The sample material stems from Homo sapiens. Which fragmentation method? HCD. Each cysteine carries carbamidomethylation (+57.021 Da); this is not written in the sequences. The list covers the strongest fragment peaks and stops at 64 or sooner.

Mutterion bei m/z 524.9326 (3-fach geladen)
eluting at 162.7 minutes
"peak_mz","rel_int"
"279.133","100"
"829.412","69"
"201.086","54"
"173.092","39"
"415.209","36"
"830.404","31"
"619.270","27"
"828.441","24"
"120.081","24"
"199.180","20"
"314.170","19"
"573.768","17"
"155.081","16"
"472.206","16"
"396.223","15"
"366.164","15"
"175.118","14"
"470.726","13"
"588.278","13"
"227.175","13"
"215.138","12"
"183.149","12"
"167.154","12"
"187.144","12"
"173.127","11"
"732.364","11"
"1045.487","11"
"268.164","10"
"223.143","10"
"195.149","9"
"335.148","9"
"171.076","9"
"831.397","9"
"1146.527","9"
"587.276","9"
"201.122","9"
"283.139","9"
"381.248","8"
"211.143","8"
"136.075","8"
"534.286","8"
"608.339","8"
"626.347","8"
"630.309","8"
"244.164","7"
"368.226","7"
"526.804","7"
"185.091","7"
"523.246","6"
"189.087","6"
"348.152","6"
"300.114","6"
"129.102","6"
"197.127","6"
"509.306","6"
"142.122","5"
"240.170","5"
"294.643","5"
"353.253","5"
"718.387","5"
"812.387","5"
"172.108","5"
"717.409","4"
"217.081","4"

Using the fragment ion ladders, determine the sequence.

The precursor at m/z 524.9326 with charge 3+ has a neutral mass of 1571.776 Da.

Beginning at water plus a proton (19.018), read the y ions from the C-terminus:
y1 175.118: +156.100 = R
y2 335.148: +160.030 = C(+57.02)
y3 472.206: +137.058 = H
y4 619.270: +147.064 = F
y5 732.364: +113.094 = L/I
y6 829.412: +97.048 = P
y8 1045.487: +216.075 = possibly D + T, or E + S (order not shown)
y9 1146.527: +101.040 = T
Step from the final y ion to the whole peptide (MH+): 426.26 = a gap of unknown composition

b ions in order from the N-terminus, measured from a proton (1.007):
b2 201.086: +200.079 = possibly A + E (order not shown)
b3 314.170: +113.084 = L/I

Given the precursor mass, the b ion at 314.170 and the y ion at 1146.527 break bonds that are 113.09 apart: L/I

Sequence with mass gaps: <gap 200.079>LLT<gap 216.075>PLFHCR. Mass does not tell L from I, so L stands for either.

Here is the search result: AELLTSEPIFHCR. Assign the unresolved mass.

200.079 Da is AE, whose residues add up to 200.080.
216.075 Da is SE, whose residues add up to 216.075.
Whole peptide: calculated 1571.777 Da, measured 1571.776.

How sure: high, 99%
Marked peaks: 120.08 is Imm-F; 171.08 is int. TS-H2O; 173.09 is a2; 175.12 is y1; 183.15 is int. PI-CO; 187.14 is int. LT-CO; 189.09 is int. TS; 197.13 is int. LT-H2O; 199.18 is int. LL-CO; 201.09 is b2; 211.14 is int. PI; 215.14 is int. LT; 217.08 is int. SE; 227.18 is int. LL; 314.17 is b3; 335.15 is y2; 415.21 is y6++; 470.73 is y7-H2O++; 472.21 is y3; 523.25 is y8++; 573.77 is y9++; 619.27 is y4; 630.31 is y10++; 732.36 is y5; 812.39 is y6-NH3; 829.41 is y6; 1045.49 is y8; 1146.53 is y9